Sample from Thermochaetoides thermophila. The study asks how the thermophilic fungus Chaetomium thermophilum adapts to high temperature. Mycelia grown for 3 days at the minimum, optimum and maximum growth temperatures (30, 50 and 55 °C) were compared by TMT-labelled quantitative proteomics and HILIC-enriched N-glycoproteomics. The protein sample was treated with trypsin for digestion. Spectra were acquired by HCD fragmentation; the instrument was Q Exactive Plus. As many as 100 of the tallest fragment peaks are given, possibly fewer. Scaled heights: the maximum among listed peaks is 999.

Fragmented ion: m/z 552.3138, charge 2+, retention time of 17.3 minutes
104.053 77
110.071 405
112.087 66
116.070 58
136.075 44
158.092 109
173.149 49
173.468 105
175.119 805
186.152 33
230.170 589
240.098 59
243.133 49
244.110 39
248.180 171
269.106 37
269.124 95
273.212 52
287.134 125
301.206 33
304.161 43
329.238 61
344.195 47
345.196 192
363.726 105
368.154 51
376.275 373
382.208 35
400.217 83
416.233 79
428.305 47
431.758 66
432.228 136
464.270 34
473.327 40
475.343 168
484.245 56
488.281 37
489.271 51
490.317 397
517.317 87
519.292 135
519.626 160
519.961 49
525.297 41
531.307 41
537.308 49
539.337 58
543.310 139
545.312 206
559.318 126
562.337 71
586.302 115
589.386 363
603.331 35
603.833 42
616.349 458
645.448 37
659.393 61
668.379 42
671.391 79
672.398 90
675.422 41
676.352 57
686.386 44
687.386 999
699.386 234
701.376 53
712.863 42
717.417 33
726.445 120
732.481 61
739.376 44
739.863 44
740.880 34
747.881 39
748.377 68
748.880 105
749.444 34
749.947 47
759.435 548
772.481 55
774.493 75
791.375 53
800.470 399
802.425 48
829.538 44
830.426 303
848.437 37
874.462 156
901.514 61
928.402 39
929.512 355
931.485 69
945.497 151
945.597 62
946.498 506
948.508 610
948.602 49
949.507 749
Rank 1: [TMT6plex]-DSIAALER (prob. 99%)
Mods: a TMT 6/10/11-plex tag on the N-terminus | Elemental formula: C44[13C]4H83N12[15N]O16 | Calculated mass: 1102.6185 Da | Intensity explained: 41% | Bond coverage: 7 of 7 | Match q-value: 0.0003 | Order taken from the database: none
Fragment assignments: 112.087: imm(R-NH3) | 158.092: y1-NH3 | 175.119: y1 | 230.170: intact tag | 287.134: y2-NH3 | 304.161: y2 | 345.196: b1 | 400.217: y3-NH3 | 432.228: b2 | 488.281: y4 | 517.317: a3 | 543.310: parent-H2O 2+ | 545.312: b3 | 559.318: y5 | 616.349: b4 | 659.393: a5 | 672.398: y6 | 687.386: b5 | 759.435: y7 | 800.470: b6 | 901.514: a7 | 929.512: b7